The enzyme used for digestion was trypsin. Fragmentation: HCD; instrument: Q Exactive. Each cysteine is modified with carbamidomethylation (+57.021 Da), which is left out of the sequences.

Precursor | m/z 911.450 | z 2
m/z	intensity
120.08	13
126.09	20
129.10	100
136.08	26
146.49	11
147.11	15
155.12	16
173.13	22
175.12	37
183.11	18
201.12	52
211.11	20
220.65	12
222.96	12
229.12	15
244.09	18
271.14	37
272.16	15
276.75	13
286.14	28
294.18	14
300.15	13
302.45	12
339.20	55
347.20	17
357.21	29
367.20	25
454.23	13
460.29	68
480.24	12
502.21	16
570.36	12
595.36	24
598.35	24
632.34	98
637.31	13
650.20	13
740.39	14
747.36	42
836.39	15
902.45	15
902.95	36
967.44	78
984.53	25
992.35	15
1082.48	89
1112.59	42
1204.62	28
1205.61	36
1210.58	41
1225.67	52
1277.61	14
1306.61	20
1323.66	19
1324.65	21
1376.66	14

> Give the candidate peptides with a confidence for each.
EVGVNLKDGYN[Deamidated]GDLTAR
Posterior probability: 99%

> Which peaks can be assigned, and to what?
ion	m/z
y6	632.34
y10	1082.48
y9	967.44
y4	460.29
a2	201.12
y7	747.36
y11	1210.58
y1	175.12
internal GVN	271.14
precursor-NH3²⁺	902.95
internal LKD	357.21
b3	286.14
imm Y	136.08
b4-H2O	367.20
b2-H2O	211.11
y12	1323.66
y3	347.20
b2	229.12
precursor-H2O²⁺	902.45

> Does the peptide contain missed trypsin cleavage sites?
No cut occurred after K7, so the count is 1.

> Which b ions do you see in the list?
b2 and b3.

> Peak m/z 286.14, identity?
m/z 286.14 is assigned as b3, that is, the first 3 residues (EVG), charge 1+.

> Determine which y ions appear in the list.
y1, y3, y4, y6, y7, y9, y10, y11 and y12.